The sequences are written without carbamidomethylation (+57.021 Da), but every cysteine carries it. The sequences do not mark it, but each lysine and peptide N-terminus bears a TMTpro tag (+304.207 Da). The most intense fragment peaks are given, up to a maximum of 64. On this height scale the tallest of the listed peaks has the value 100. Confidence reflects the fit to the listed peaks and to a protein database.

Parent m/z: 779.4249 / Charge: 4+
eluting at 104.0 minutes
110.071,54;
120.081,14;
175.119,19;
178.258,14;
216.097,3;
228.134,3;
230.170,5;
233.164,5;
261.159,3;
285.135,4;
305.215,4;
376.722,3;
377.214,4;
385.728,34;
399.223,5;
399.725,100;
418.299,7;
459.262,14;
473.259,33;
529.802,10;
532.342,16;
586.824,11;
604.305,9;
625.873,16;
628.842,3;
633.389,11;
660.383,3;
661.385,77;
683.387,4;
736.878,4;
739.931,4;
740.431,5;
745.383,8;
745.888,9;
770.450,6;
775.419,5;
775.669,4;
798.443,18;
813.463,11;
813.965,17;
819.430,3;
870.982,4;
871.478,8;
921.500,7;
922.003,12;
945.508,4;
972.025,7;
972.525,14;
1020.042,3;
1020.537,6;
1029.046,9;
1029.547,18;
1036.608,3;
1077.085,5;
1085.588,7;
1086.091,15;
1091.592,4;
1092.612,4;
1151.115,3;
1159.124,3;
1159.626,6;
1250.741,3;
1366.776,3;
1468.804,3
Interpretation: LNEHFLNTTDFLDTIKSNLDR
Probability correct: 0.99
PTMs: only the fixed ones
Chemical formula: C126[13C]14H222N32[15N]4O43
Monoisotopic mass: 3113.6643 Da
Bonds covered: 16 of 20
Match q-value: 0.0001
Protein match: Isocitrate dehydrogenase [NADP], mitochondrial (Idh2, P54071)
Protein's organism: Mus musculus
Precursor neutral mass: 3113.670 Da
Stretches of unproven order: T14-I15, S17-D20
Marked peaks:
m/z 110.071: imm H
m/z 120.081: imm F
m/z 175.119: y1
m/z 216.097: NT internal
m/z 228.134: LN internal
m/z 233.164: FL-CO internal
m/z 261.159: FL internal
m/z 285.135: HF internal
m/z 305.215: cleaved tag
m/z 399.725: b4 2+
m/z 418.299: b1
m/z 473.259: b5 2+
m/z 529.802: b6 2+
m/z 532.342: b2
m/z 586.824: b7 2+
m/z 604.305: y5
m/z 625.873: y8 2+
m/z 633.389: a3
m/z 661.385: b3
m/z 683.387: y9 2+
m/z 736.878: b10-NH3 2+
m/z 739.931: y10 2+
m/z 740.431: y10 2+ isotope
m/z 745.383: b10 2+
m/z 745.888: b10 2+ isotope
m/z 770.450: a4
m/z 798.443: b4
m/z 813.463: y11 2+
m/z 813.965: y11 2+ isotope
m/z 870.982: y12 2+
m/z 871.478: y12 2+ isotope
m/z 921.500: y13 2+
m/z 922.003: y13 2+ isotope
m/z 945.508: b5
m/z 972.025: y14 2+
m/z 972.525: y14 2+ isotope
m/z 1020.042: y15-H2O 2+
m/z 1020.537: y15-NH3 2+
m/z 1029.046: y15 2+
m/z 1029.547: y15 2+ isotope
m/z 1036.608: y6
m/z 1085.588: y16 2+
m/z 1086.091: y16 2+ isotope
m/z 1159.124: y17 2+
m/z 1159.626: y17 2+ isotope
m/z 1250.741: y8

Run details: organism=Mus musculus. Recorded for this sample: material: heart. Protein cleavage by trypsin. The measurements used Orbitrap Fusion Lumos as the mass spectrometer and HCD for fragmentation.